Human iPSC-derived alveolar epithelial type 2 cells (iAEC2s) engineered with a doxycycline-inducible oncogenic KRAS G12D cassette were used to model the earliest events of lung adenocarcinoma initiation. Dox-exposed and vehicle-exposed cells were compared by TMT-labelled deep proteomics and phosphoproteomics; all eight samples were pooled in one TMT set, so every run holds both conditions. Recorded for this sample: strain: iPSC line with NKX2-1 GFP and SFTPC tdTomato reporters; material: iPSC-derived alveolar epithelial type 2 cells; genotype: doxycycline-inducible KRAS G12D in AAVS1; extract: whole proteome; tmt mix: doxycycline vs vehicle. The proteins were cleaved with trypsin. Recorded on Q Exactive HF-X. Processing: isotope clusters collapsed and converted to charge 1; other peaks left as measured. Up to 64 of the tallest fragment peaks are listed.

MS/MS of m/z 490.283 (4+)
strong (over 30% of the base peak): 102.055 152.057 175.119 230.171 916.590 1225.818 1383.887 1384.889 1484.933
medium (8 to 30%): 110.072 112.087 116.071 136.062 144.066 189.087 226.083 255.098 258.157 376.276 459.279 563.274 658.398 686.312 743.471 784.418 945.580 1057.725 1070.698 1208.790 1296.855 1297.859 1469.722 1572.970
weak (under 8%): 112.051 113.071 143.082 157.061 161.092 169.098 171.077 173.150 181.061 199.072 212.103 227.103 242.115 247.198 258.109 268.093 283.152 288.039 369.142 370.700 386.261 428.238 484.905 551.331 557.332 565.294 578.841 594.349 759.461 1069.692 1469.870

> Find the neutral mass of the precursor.
By the relation M = (m/z − 1.00728) × 4, M is 1957.103 Da.

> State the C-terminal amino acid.
Arginine, symbol R.

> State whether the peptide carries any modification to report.
Yes. On the peptide: acetylation on the N-terminus, a TMT 6/10/11-plex tag on K11 and a TMT 6/10/11-plex tag on K13.

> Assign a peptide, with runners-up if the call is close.
(ac)-TENSTSAPAAK(tmt)PK(tmt)R
Reliability: 0.99

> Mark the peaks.
175.119: y1
1057.725: y5
1225.818: y7
1296.855: y8
1383.887: y9
1484.933: y10
144.066: b1
1208.790: y7-NH3
255.098: b2-H2O
369.142: b3-H2O
116.071: a1
102.055: immonium E
112.087: immonium R-NH3
230.171: cleaved tag
1297.859: y8 isotope
1384.889: y9 isotope

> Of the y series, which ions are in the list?
y1, y5, y7, y8, y9 and y10.

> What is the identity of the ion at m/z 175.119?
m/z 175.119 is identified as y1, representing the last residue (R), charge 1+.

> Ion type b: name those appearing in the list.
b1.

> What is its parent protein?
Histone H1.0 (H1-0, P07305), residues 2 to 15.